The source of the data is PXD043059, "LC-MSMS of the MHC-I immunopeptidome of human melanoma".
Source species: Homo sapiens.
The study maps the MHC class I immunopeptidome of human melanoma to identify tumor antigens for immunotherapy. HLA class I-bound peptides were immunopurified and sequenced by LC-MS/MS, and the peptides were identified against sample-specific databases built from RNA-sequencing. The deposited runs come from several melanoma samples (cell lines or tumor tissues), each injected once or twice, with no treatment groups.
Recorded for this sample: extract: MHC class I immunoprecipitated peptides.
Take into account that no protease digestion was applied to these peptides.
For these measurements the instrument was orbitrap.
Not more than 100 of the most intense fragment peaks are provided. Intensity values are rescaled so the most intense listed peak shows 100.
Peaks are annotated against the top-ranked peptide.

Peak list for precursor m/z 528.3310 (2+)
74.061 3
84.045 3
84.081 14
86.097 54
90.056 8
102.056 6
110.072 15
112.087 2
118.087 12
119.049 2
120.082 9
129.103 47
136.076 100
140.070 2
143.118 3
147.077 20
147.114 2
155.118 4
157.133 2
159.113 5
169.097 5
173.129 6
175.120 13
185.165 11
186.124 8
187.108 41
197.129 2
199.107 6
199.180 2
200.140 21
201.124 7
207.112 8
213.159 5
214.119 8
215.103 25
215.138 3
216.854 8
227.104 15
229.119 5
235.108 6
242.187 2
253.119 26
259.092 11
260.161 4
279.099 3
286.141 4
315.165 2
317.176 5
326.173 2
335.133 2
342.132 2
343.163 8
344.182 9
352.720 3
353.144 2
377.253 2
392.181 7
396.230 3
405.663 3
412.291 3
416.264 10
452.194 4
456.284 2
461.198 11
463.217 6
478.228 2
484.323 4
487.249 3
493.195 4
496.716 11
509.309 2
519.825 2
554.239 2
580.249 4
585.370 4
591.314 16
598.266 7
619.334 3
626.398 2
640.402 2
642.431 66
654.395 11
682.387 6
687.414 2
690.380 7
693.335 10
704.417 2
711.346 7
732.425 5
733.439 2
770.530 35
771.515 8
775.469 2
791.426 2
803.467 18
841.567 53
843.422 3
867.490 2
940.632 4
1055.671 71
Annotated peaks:
| m/z | ion |
|---|---|
| 175.120 | y1+ +R |
| 416.264 | y3+ +LQ |
| 642.431 | y5+ +LL |
| 770.530 | y6+ +K |
| 841.567 | y7+ +A |
| 940.632 | y8+ +V |
| 215.103 | b2+ +DV |
| 286.141 | b3+ +A |
| 640.402 | b6+ +KLL |
| 377.253 | b7++ +L |
| 396.230 | b4-H2O+ |
| 199.107 | b4-NH3++ |
| 509.309 | b5-H2O+ |
| 187.108 | a2+ |
| 519.825 | prec-NH3++ |
| 412.291 | internal VAKL |
| 84.045 | Imm-Q-NH3 |
| 84.081 | Imm-K-NH3 |
| 86.097 | Imm-L/I |
| 112.087 | Imm-R-NH3 |
Sequence: DVAKLLLQR, probability 98%
Formula: C47H86N14O13
Monoisotopic mass: 1054.6499 Da
Share of listed intensity explained: 33%
Bond coverage: 7 of 8
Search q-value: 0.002
From protein: Ankyrin-2 (ANK2, Q01484)
Position in protein: 577-585
Organism: Homo sapiens
Precursor neutral mass: 1054.647 Da
Order not fixed by the main ion series: none